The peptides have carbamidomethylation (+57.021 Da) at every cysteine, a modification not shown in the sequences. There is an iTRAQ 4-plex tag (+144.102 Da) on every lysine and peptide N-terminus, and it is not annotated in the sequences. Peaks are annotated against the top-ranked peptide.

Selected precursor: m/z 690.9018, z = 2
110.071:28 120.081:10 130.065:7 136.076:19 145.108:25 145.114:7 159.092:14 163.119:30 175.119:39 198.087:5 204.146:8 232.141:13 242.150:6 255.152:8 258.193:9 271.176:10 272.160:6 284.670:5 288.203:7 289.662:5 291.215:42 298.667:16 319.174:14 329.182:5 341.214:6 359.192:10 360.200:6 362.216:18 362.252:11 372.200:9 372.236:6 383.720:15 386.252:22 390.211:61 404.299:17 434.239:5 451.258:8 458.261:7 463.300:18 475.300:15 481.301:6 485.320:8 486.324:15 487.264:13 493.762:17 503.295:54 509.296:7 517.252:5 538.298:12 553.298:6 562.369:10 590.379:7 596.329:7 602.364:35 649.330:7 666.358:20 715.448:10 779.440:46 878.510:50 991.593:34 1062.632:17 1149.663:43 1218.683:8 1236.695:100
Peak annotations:
- 390.211: b3
- 503.295: b4
- 878.510: y7
- 779.440: y6
- 1149.663: y10
- 175.119: y1
- 602.364: b5
- 991.593: y8
- 145.108: cleaved tag
- 666.358: y5
- 136.076: immonium Y
- 362.216: a3
- 1062.632: y9
- 475.300: a4
- 319.174: b2
- 232.141: b1
- 538.298: y4
- 271.176: y2-NH3
- 715.448: b6
- 372.200: b3-H2O
- 204.146: a1
- 288.203: y2
- 649.330: y5-NH3
- 242.150: IQ internal
- 272.160: SAL internal
- 434.239: y3-NH3
- 329.182: IQS internal
Assignment: SSALVIQSYIR
ID confidence: firm, 99%
PTMs: only the fixed ones; Monoisotopic mass: 1379.7894 Da; Mass error: -0.3 ppm; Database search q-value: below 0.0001; Protein: Unconventional myosin-Ib (Myo1b, P46735); Position in protein: 752-762; Organism: Mus musculus; Precursor neutral mass: 1379.789 Da; Residues the ladder does not order: S8-Y9

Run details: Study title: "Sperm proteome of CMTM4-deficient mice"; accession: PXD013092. The biological source of the sample is Mus musculus. Experimental condition: material: sperm; itraq mix: Cmtm4 knockout and wild type. The digesting enzyme was trypsin. Instrument of acquisition: Q Exactive.